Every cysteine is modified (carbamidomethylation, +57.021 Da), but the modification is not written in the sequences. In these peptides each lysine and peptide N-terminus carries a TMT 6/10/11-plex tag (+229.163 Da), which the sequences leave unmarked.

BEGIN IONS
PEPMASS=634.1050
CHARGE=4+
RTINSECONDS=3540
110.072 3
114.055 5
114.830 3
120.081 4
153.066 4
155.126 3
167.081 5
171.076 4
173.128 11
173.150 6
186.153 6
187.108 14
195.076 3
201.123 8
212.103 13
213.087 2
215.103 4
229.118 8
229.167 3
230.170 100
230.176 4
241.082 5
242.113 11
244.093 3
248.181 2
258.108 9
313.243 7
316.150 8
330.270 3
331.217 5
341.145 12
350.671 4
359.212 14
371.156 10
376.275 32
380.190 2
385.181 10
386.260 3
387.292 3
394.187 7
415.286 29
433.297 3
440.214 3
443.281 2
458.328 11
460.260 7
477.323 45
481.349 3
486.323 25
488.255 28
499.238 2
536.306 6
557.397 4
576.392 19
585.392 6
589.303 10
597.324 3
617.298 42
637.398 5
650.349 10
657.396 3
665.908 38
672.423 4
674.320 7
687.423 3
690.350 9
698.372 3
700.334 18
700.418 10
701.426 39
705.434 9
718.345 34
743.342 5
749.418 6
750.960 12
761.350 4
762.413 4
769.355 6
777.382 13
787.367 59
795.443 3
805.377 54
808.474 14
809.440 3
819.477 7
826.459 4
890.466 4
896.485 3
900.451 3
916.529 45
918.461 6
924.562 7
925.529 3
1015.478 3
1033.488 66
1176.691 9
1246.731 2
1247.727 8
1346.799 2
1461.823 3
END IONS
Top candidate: EEETSIDVAGKPNEVTK
Match probability: 0.99
Runners-up: none
PTMs: only the fixed ones
Elemental formula: C101[13C]12H188N23[15N]3O38
Backbone bonds with an ion: 16 of 16
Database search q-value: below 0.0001
Protein: Monocarboxylate transporter 1 (SLC16A1, P53985)
Position in protein: 463-479
Protein's organism: Homo sapiens
Order not fixed by the main ion series: none
Fragment assignments: 173.128 -> internal SI-CO; 187.108 -> internal DV-CO; 201.123 -> internal SI; 212.103 -> internal PN; 215.103 -> internal DV; 229.118 -> internal ID; 230.170 -> tag ion; 244.093 -> internal NE; 316.150 -> internal SID; 331.217 -> a1; 341.145 -> internal PNE; 359.212 -> b1; 376.275 -> y1; 387.292 -> internal GK-CO; 415.286 -> internal GK; 440.214 -> internal PNEV; 460.260 -> a2; 477.323 -> y2; 486.323 -> internal AGK; 488.255 -> b2; 576.392 -> y3; 585.392 -> internal VAGK; 589.303 -> a3; 617.298 -> b3; 637.398 -> y7 2+; 657.396 -> y8-NH3 2+; 665.908 -> y8 2+; 687.423 -> y4-H2O; 690.350 -> a4; 700.334 -> b4-H2O; 701.426 -> y9 2+; 705.434 -> y4; 718.345 -> b4; 750.960 -> y10 2+; 777.382 -> a5; 787.367 -> b5-H2O; 805.377 -> b5; 808.474 -> y11 2+; 809.440 -> b11 2+; 819.477 -> y5; 890.466 -> a6; 900.451 -> b6-H2O; 916.529 -> y6; 918.461 -> b6; 1015.478 -> b7-H2O; 1033.488 -> b7

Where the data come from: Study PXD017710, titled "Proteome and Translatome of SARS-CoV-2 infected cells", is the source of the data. The sample material stems from Homo sapiens. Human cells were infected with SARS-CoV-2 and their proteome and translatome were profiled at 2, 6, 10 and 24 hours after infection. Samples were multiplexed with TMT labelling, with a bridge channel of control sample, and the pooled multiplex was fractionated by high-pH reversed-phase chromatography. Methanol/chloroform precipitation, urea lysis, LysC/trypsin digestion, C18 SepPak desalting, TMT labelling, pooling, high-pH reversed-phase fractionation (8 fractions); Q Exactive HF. Recorded for this sample: run type: fraction series; material: cells; fraction: 3. Protein cleavage by trypsin. MS/MS on Q Exactive HF, fragmentation by HCD.